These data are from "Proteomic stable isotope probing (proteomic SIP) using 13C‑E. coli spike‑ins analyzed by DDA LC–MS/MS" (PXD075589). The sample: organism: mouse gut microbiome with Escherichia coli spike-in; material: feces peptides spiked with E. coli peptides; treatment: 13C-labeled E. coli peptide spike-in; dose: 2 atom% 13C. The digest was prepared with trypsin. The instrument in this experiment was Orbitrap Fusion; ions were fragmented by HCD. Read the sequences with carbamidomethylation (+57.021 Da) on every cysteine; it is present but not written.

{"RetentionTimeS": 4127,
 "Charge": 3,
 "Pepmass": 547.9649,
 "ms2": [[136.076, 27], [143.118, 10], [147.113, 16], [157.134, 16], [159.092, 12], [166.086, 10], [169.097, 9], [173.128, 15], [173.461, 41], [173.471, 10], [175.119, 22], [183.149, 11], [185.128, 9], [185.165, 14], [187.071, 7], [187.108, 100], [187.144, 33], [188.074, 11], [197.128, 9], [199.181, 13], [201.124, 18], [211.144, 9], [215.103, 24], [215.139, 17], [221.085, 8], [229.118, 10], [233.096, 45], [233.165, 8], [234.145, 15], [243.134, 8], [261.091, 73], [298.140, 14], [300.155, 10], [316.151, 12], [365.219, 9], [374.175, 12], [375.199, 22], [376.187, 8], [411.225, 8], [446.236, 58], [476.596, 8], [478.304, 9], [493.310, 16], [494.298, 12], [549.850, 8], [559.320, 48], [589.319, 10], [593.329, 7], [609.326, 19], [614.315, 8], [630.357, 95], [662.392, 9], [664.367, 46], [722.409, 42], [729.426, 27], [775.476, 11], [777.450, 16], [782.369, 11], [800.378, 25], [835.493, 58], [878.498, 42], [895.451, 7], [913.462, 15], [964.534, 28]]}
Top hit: LDQTGVGELVAIAAER (99%)
Precursor mass error: -0.3 ppm; Precursor neutral mass: 1640.873 Da
Peaks accounted for: 175.119 (y1) | 201.124 (a2) | 229.118 (b2) | 300.155 (GEL internal) | 365.219 (y7++) | 375.199 (y3) | 446.236 (y4) | 559.320 (y5) | 614.315 (b6) | 630.357 (y6) | 729.426 (y7) | 782.369 (b8-H2O) | 800.378 (b8) | 895.451 (b9-H2O) | 913.462 (b9)
Further peaks fit a co-eluting peptide: DVTIADLFAK (2+), giving 147.113 (y1) | 215.103 (b2) | 316.151 (b3) | 478.304 (y4) | 593.329 (y5) | 664.367 (y6) | 777.450 (y7) | 878.498 (y8)